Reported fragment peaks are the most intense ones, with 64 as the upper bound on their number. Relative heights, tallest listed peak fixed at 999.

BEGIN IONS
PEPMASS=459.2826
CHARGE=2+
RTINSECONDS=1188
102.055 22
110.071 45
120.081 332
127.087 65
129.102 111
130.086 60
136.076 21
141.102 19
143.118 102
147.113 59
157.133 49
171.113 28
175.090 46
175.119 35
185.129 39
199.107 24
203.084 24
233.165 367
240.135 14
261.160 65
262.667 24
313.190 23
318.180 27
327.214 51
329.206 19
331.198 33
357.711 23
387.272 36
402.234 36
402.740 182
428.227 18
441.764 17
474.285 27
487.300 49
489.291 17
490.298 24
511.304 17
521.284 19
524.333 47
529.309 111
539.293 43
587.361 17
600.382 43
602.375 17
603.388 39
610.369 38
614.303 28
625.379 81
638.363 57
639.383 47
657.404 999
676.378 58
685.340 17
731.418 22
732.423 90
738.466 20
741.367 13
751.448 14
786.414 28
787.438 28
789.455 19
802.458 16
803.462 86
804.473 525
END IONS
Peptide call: KGITRTGGK
Reliability: 80%
Close rivals: another sequence or form 20%
Peaks accounted for: 129.10 y1-H2O | 130.09 y1-NH3 | 147.11 y1 | 261.16 y3 | 329.21 b6(2+) | 357.71 b7(2+) | 639.38 b6-H2O | 657.40 b6 | 732.42 y7 | 789.46 y8

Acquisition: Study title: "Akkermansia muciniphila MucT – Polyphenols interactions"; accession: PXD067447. The sample was obtained from Akkermansia muciniphila ATCC BAA-835. Recorded for this sample: strain: MucT (ATCC BAA-835); material: cells; medium: basal medium; treatment: vehicle control; time: 21 h. The protein sample was treated with trypsin for digestion. Data were collected with HCD fragmentation on Orbitrap Exploris 480.